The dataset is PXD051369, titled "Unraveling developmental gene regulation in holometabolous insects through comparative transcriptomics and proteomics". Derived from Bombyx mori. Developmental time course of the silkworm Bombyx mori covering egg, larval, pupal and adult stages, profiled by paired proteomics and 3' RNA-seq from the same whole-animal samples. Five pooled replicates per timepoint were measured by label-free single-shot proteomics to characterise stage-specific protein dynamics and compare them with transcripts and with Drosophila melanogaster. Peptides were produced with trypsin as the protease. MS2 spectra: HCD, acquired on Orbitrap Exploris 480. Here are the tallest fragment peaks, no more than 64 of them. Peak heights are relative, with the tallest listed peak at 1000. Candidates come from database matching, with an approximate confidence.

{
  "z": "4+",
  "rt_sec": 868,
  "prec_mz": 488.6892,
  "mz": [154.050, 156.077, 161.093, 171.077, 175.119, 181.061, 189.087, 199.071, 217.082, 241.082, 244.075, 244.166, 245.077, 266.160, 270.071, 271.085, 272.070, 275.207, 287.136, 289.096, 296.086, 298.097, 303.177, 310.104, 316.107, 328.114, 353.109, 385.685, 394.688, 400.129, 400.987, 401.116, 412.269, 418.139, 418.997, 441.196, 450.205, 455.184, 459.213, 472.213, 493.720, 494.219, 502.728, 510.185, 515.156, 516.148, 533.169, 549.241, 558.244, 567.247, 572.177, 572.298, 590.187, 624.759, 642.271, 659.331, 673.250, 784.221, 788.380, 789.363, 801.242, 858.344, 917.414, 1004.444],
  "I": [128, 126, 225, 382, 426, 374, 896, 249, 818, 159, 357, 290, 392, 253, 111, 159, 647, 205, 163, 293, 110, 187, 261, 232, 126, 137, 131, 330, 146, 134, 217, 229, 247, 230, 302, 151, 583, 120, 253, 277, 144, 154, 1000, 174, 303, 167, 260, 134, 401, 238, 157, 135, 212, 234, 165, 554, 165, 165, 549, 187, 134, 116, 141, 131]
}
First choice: QC[Carbamidomethyl]EDGNDESEESC[Carbamidomethyl]HKK, confident
Modified residues: carbamidomethylation on C2 and carbamidomethylation on C13
Formula: C73H114N24O35S2
Monoisotopic mass: 1950.7320 Da
Precursor mass error: -2.2 ppm
Matched intensity: 65%
Marked peaks:
275.207,y(2)
412.269,y(3)
572.298,y(4)
659.331,y(5)
788.380,y(6)
394.688,y(6)^2
917.414,y(7)
459.213,y(7)^2
1004.444,y(8)
502.728,y(8)^2
567.247,y(9)^2
624.759,y(10)^2
289.096,b(2)
418.139,b(3)
533.169,b(4)
590.187,b(5)
385.685,y(6)-H2O^2
450.205,y(7)-H2O^2
493.720,y(8)-H2O^2
494.219,y(8)-NH3^2
558.244,y(9)-H2O^2
271.085,b(2)-H2O
272.070,b(2)-NH3
400.129,b(3)-H2O
401.116,b(3)-NH3
515.156,b(4)-H2O
516.148,b(4)-NH3
572.177,b(5)-H2O
801.242,b(7)-H2O
189.087,int. ES-CO
199.071,int. ES-H2O
217.082,int. ES
245.077,int. ED
266.160,int. HK
298.097,int. C[Carbamidomethyl]H